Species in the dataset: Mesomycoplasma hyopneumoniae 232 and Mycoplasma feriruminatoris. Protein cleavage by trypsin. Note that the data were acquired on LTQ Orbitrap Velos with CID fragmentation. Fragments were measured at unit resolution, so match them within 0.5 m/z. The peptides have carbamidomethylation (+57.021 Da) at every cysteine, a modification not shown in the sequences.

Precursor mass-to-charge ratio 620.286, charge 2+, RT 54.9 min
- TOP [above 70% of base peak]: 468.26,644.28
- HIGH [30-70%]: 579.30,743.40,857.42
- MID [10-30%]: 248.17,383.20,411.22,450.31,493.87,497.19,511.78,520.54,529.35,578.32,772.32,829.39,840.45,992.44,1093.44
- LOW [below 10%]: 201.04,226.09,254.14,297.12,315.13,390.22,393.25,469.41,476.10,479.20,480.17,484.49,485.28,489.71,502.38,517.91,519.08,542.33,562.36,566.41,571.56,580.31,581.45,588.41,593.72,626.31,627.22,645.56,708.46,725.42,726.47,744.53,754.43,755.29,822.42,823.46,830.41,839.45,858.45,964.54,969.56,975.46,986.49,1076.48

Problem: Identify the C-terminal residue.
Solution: Lysine (K).

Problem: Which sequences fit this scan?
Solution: (-17.03)-QAAENFQGYTK
Probability correct: 99%
Other possibilities: none found

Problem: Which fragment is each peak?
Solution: 248.17 = y2 | 411.22 = y3 | 468.26 = y4 | 743.40 = y6 | 857.42 = y7 | 986.49 = y8 | 493.87 = y8(2+) | 529.35 = y9(2+) | 254.14 = b3 | 383.20 = b4 | 497.19 = b5 | 644.28 = b6 | 772.32 = b7 | 829.39 = b8 | 992.44 = b9 | 1093.44 = b10 | 393.25 = y3-H2O | 450.31 = y4-H2O | 578.32 = y5-H2O | 579.30 = y5-NH3 | 725.42 = y6-H2O | 839.45 = y7-H2O | 840.45 = y7-NH3 | 479.20 = b5-H2O | 480.17 = b5-NH3 | 626.31 = b6-H2O | 755.29 = b7-NH3 | 975.46 = b9-NH3 | 1076.48 = b10-NH3 | 226.09 = a3 | 469.41 = y4 isotope | 580.31 = y5-NH3 isotope | 744.53 = y6 isotope | 830.41 = b8 isotope | 858.45 = y7 isotope

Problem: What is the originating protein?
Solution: Small ribosomal subunit protein uS2 (rpsB, Q601Z3, Mesomycoplasma hyopneumoniae), residues 153 to 163.

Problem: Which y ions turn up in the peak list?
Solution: y2, y3, y4, y6, y7, y8 and y9.